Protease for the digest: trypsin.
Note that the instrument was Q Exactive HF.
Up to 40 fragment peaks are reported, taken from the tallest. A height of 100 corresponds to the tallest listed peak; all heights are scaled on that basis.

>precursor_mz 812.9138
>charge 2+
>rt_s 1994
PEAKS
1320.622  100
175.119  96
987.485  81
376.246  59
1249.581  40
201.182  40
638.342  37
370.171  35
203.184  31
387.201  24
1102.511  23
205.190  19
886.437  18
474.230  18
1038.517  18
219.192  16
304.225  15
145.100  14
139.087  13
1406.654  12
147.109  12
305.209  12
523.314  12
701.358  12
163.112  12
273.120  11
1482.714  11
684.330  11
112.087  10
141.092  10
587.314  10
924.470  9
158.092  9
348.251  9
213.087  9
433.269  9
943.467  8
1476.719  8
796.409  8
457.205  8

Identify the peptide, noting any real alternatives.
[+304.2054]-AFDTGQNLSPDR
Confidence: 0.99

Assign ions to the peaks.
y1	175.12
y3	387.20
y4	474.23
y5	587.31
y6	701.36
y8	886.44
y9	987.49
y10	1102.51
y11	1249.58
b1	376.25
b2	523.31
b3	638.34
b5	796.41
b6	924.47
b7	1038.52
y1-17	158.09
y2-17	273.12
y3-17	370.17
y4-17	457.21
y6-17	684.33
a1	348.25
PD internal	213.09
imm R-17	112.09

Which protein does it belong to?
Eukaryotic elongation factor 2 kinase (A0A8C2Y189), residues 661 to 672; number of other genes with the same peptide: 2.

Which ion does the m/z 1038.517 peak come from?
m/z 1038.517 is assigned as b7, that is, the first 7 residues (AFDTGQN), charge 1+.

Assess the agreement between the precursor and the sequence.
The theoretical value, m/z 812.9153, yields a relative error of -1.8 ppm.